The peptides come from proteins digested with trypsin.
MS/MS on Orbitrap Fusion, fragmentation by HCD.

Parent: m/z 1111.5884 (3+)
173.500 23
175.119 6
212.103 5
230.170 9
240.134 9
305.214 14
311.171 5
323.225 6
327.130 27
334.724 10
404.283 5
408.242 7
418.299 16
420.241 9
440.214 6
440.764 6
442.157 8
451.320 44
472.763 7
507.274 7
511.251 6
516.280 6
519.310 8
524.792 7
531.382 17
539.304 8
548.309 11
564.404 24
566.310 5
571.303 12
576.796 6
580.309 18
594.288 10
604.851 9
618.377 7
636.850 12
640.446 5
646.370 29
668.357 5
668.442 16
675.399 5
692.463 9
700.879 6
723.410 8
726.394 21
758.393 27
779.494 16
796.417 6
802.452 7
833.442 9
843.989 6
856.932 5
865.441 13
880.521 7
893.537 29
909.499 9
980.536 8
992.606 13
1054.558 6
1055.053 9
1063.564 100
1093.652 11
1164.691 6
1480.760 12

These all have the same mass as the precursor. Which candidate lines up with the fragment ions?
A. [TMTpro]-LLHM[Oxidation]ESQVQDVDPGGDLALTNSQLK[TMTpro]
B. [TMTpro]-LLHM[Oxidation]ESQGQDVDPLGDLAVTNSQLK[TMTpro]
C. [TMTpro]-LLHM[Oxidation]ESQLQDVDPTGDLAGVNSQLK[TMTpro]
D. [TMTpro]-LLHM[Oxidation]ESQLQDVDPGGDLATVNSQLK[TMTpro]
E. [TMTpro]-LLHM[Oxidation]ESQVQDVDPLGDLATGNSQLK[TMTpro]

It is D, [TMTpro]-LLHM[Oxidation]ESQLQDVDPGGDLATVNSQLK[TMTpro].

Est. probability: 99%
Peak assignments: int(PGG) at 212.103, whole tag at 305.214, int(DPGG) at 327.130, b3++ at 334.724, b4++ at 408.242, b1 at 418.299, int(PGGDL) at 440.214, y1 at 451.320, b5++ at 472.763, b6-H2O++ at 507.274, int(PGGDLA) at 511.251, b6++ at 516.280, b2 at 531.382, y2 at 564.404, b7-H2O++ at 571.303, b7++ at 580.309, b8++ at 636.850, a3 at 640.446, b3 at 668.442, y3 at 692.463, b9++ at 700.879, b10++ at 758.393, y4 at 779.494, y13++ at 802.452, b12-NH3++ at 856.932, b12++ at 865.441, b5-CH4SO at 880.521, y5 at 893.537, y15++ at 909.499, y6 at 992.606, y7 at 1093.652, y8 at 1164.691